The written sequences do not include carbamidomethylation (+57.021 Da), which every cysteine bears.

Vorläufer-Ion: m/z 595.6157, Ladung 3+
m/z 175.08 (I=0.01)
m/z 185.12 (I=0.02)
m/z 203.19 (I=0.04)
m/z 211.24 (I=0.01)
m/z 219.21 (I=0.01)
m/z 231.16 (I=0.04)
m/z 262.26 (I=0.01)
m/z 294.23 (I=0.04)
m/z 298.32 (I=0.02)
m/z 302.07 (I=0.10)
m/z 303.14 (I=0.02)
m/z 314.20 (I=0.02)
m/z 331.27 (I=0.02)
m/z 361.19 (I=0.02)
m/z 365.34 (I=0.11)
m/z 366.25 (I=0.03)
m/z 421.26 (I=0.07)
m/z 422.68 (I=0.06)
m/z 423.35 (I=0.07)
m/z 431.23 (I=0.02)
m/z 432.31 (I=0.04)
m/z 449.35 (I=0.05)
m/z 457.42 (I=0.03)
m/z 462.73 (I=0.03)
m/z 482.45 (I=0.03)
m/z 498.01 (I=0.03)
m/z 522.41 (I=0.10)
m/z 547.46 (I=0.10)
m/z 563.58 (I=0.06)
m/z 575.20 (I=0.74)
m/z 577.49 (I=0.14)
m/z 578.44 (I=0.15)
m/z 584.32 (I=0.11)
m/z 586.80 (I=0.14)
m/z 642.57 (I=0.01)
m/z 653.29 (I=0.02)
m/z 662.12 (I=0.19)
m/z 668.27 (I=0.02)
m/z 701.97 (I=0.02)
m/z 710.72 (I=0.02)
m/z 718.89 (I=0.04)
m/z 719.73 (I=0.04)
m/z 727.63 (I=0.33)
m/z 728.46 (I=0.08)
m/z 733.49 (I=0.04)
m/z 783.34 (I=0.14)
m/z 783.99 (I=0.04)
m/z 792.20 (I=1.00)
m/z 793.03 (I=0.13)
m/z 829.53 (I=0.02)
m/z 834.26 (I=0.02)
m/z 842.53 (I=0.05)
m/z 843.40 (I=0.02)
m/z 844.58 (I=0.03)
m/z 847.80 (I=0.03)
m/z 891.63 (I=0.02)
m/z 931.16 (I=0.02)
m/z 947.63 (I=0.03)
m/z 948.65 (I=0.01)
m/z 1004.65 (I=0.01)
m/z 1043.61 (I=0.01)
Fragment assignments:
| m/z | ion |
|---|---|
| 498.01 | y8^2 |
| 547.46 | y9^2 |
| 365.34 | y9^3 |
| 662.12 | y11^2 |
| 727.63 | y12^2 |
| 792.20 | y13^2 |
| 842.53 | y14^2 |
| 203.19 | b2 |
| 577.49 | b5 |
| 522.41 | y13-H2O^3 |
| 185.12 | b2-H2O |
| 783.34 | y13-NH3^2 or y13-H2O^2 |
Best match: TTEMNDVTNHQPNRK
Reliability: 0.99
Chemical formula: C71H117N25O27S
Precursor error: -1.0 ppm
Share of listed intensity explained: 46%
Bonds covered: 7 of 14
Precursor neutral mass: 1783.825 Da
Order not fixed by the main ion series: T8-K15

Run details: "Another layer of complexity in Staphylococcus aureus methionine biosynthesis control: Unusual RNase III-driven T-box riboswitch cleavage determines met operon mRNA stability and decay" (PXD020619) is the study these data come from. The sample is from Staphylococcus aureus subsp. aureus str. Newman. The sample: strain: Newman; material: cells; medium: chemically defined medium without methionine; treatment: methionine addition after methionine deprivation; dose: 10 mM methionine. The sample was digested using trypsin. MS2 resolution: low (0.5 m/z tolerance).